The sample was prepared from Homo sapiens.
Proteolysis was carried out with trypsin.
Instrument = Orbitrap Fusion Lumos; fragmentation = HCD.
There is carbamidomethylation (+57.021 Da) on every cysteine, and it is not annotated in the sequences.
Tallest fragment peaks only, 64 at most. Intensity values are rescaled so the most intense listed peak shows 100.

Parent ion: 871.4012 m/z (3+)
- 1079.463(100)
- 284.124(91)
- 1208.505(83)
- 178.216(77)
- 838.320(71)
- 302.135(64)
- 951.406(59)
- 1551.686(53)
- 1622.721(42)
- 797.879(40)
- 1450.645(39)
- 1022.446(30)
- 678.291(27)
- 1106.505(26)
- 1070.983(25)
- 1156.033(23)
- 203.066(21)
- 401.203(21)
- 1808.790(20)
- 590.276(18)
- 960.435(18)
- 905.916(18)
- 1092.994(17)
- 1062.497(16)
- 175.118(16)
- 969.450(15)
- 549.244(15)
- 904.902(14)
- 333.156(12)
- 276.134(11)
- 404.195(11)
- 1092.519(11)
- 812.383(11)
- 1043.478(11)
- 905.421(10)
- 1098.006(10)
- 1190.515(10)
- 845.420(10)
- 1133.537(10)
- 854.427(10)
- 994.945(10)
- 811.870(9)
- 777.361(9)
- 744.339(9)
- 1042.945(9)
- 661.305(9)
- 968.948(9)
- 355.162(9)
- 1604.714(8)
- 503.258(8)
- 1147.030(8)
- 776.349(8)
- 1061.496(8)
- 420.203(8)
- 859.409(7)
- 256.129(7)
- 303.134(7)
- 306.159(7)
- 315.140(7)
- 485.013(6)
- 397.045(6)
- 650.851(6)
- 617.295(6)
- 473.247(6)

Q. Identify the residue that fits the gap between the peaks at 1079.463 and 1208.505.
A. The spacing comes out at 129.042. That corresponds to glutamate (E), residue mass 129.043.

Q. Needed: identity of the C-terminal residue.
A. Arginine (R)

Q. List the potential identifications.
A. DSVVAGFQWATK[GG]EGALCEENMR
Confidence in the match: almost certain, 99%

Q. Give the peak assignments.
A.
175.118 → y_1 +R
306.159 → y_2 +M
420.203 → y_3 +N
549.244 → y_4 +E
678.291 → y_5 +E
838.320 → y_6 +C
951.406 → y_7 +L
1022.446 → y_8 +A
1079.463 → y_9 +G
1208.505 → y_10 +E
1450.645 → y_11 +K[GG]
1551.686 → y_12 +T
776.349 → y_12²⁺
1622.721 → y_13 +A
811.870 → y_13²⁺
1808.790 → y_14 +W
904.902 → y_14²⁺
968.948 → y_15²⁺ +Q
1070.983 → y_17²⁺ +GF
1106.505 → y_18²⁺ +A
1156.033 → y_19²⁺ +V
203.066 → b_2 +DS
302.135 → b_3 +V
401.203 → b_4 +V
1061.496 → b_10
1604.714 → y_13-H2O
960.435 → y_15-NH3²⁺
1147.030 → y_19-H2O²⁺
284.124 → b_3-H2O
276.134 → int FQ
333.156 → int GFQ
404.195 → int AGFQ
969.450 → y_15²⁺+i

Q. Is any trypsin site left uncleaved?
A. Missed cleavages: none.